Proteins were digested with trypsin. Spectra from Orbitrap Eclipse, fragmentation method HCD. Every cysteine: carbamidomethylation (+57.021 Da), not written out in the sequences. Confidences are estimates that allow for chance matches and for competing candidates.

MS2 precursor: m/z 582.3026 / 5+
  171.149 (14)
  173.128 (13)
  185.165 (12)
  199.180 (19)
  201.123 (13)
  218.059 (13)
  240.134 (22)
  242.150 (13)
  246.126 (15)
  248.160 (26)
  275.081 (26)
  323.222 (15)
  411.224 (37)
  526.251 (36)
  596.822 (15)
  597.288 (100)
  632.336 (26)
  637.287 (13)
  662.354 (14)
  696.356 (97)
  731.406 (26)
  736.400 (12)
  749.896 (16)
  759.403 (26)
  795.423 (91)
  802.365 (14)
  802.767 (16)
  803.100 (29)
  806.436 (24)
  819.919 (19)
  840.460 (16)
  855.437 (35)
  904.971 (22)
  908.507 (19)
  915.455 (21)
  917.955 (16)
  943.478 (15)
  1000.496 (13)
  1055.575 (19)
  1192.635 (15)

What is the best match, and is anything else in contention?
GGGGCLLQEKVVASCAKHFIVVADYTK
Reliability: 0.99

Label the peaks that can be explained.
248.160 = y2, 411.224 = y3, 526.251 = y4, 597.288 = y5, 696.356 = y6, 795.423 = y7, 908.507 = y8, 1055.575 = y9, 1192.635 = y10, 596.822 = y10++, 819.919 = y14++, 855.437 = y15++, 904.971 = y16++, 802.767 = y21+++, 840.460 = y22+++, 1000.496 = b10, 917.955 = b18-H2O++, 218.059 = internal GC, 242.150 = internal LQ, 275.081 = internal GGC, 803.100 = y21+++ 13C

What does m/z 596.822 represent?
The ion observed at m/z 596.822 is y10++. It represents the last 10 residues (HFIVVADYTK), charge 2+.

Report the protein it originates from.
ribose-5-phosphate isomerase (CG30410, A9UNB7), residues 144 to 170 (shared; other genes: 1).

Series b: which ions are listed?
b10.

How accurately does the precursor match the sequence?
-0.6 ppm, based on a calculated m/z of 582.3029.